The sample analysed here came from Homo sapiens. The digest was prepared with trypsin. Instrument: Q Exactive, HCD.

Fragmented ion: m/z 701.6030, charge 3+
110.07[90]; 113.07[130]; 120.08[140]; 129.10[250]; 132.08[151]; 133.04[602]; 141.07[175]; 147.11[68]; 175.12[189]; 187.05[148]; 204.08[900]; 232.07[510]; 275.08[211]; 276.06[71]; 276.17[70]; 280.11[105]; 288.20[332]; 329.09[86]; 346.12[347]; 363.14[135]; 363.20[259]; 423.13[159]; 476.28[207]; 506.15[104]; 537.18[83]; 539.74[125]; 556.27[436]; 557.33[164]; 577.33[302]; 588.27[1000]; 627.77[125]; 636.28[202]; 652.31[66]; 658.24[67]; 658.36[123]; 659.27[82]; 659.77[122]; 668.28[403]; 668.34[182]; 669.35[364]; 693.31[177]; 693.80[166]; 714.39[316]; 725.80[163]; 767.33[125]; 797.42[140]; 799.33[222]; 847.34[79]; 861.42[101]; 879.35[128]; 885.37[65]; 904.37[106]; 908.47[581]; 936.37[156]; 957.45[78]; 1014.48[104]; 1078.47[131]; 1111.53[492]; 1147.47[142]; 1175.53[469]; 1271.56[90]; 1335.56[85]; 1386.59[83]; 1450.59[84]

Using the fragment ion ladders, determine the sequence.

The precursor sits at m/z 701.6030 with charge 3+, so the neutral mass is 2101.787 Da.

Starting from water plus a proton (19.018), the y series reads from the C-terminus:
y1 175.12: +156.10 = R
y2 276.17: +101.05 = T
y3 363.20: +87.03 = S
y4 476.28: +113.08 = L/I
y5 577.33: +101.05 = T
y6 714.39: +137.06 = H
y7 861.42: +147.03 = M(+15.99)
y9 1078.47: +217.05 = a mass that would fit C(+57.02) + G
y10 1175.53: +97.06 = P
y11 1335.56: +160.03 = C(+57.02)
y12 1450.59: +115.03 = D
From the last y ion to the whole peptide (MH+): 652.20 = a stretch of undetermined residues

b series, N-terminal residue first, counted from a proton (1.007):
b2 232.07: +231.06 = a mass that would fit A + C(+57.02)
b3 346.12: +114.05 = N
b4 506.15: +160.03 = C(+57.02)

Joining the ladders at b 506.15 and y 1450.59: 147.06 = F

From these steps alone: [gap 231.06]NC[Carbamidomethyl]FDC[Carbamidomethyl]P[gap 217.05]M[Oxidation]HTLSTR. Leu and Ile weigh the same, so both are written L.

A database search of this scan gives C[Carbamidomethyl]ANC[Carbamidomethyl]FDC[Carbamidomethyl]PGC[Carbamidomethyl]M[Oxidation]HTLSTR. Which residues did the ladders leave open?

- C[Carbamidomethyl]A: calculated 231.068, observed 231.06
- GC[Carbamidomethyl]: calculated 217.052, observed 217.05
Calculated mass 2101.790 Da; observed 2101.787 Da.

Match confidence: 99%
Fragment annotation: 175.12 (y(1)), 276.17 (y(2)), 363.20 (y(3)), 476.28 (y(4)), 577.33 (y(5)), 714.39 (y(6)), 861.42 (y(7)), 1078.47 (y(9)), 539.74 (y(9)^2), 1175.53 (y(10)), 588.27 (y(10)^2), 1335.56 (y(11)), 668.28 (y(11)^2), 1450.59 (y(12)), 725.80 (y(12)^2), 799.33 (y(13)^2), 879.35 (y(14)^2), 936.37 (y(15)^2), 232.07 (b(2)), 346.12 (b(3)), 506.15 (b(4)), 797.42 (y(7)-64), 957.45 (y(8)-64), 1014.48 (y(9)-64), 1111.53 (y(10)-64), 556.27 (y(10)-64^2), 1271.56 (y(11)-64), 636.28 (y(11)-64^2), 659.27 (y(11)-18^2), 659.77 (y(11)-17^2), 1386.59 (y(12)-64), 693.80 (y(12)-64^2), 767.33 (y(13)-64^2), 847.34 (y(14)-64^2), 904.37 (y(15)-64^2), 329.09 (b(3)-17), 133.04 (a(1)), 204.08 (a(2)), 275.08 (internal NC[Carbamidomethyl]), 276.06 (internal DC[Carbamidomethyl]), 423.13 (internal C[Carbamidomethyl]FD), 537.18 (internal NC[Carbamidomethyl]FD), 110.07 (imm(H)), 120.08 (imm(F))